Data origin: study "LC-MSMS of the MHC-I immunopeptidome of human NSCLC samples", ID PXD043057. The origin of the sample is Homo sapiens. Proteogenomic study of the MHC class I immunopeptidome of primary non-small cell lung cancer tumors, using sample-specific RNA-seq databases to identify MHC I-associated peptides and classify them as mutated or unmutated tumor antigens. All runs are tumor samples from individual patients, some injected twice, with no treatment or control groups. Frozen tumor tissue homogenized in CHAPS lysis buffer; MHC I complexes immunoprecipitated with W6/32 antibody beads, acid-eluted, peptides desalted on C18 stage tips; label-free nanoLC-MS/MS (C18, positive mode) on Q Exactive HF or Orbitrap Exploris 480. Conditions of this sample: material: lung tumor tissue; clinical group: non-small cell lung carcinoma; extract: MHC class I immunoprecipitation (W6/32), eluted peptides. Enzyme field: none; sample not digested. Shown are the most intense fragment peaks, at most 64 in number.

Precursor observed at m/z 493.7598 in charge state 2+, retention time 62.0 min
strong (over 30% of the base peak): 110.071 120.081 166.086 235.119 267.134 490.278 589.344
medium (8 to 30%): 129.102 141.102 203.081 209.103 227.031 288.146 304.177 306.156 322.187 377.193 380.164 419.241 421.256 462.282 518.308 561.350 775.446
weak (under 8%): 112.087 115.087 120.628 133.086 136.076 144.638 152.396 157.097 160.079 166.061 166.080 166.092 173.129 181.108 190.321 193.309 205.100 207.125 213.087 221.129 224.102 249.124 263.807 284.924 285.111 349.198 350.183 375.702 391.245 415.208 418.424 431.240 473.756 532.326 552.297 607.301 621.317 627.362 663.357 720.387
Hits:
#1 APHALVMTF	0.99
PTMs: none | Formula: C46H71N11O11S | Monoisotopic mass: 985.5055 Da | Bond coverage: 6 of 8 | Protein match: Peroxisomal membrane protein 4 (PXMP4, Q9Y6I8) | Protein positions: 45-53 | Taxon: Homo sapiens | Order not fixed by the main ion series: A1-H3
Fragment annotation:
166.086 y1
267.134 y2
306.156 b3
377.193 b4
490.278 b5
589.344 b6
720.387 b7
249.124 y2-H2O
380.164 y3-H2O
663.357 y6-H2O
288.146 b3-H2O
141.102 a2
349.198 a4
462.282 a5
561.350 a6
181.108 internal-HA-CO
207.125 internal-PH-CO
209.103 internal-HA
235.119 internal-PH
322.187 internal-HAL
419.241 internal-PHAL
421.256 internal-HALV
518.308 internal-PHALV
110.071 H immonium
120.081 F immonium